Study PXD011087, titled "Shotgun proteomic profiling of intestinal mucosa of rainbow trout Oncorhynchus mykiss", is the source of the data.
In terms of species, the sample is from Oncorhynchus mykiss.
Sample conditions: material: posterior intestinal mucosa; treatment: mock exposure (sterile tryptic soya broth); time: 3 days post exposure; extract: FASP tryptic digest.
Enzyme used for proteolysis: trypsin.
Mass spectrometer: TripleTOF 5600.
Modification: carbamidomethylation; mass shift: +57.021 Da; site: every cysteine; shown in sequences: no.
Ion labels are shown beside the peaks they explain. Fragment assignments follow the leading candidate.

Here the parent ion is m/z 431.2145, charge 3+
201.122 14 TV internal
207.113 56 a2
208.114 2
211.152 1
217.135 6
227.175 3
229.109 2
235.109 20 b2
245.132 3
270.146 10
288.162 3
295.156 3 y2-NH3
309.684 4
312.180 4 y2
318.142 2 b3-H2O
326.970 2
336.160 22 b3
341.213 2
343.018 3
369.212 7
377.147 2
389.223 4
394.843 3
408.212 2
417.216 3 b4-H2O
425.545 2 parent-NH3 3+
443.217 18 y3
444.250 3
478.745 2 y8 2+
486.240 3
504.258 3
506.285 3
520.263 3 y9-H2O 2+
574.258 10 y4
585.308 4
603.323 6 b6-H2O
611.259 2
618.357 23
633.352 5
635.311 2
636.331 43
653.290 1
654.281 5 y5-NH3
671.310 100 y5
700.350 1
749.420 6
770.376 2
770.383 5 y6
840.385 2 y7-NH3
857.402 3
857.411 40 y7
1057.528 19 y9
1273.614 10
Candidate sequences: {"SFTVSVPMMHR": "near certain, 99%"}
Elemental formula: C56H90N16O15S2
Matched intensity: 66%
Bonds covered: 8 of 10
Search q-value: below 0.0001
Precursor neutral mass: 1290.622 Da
Order taken from the database: S1-F2, H10-R11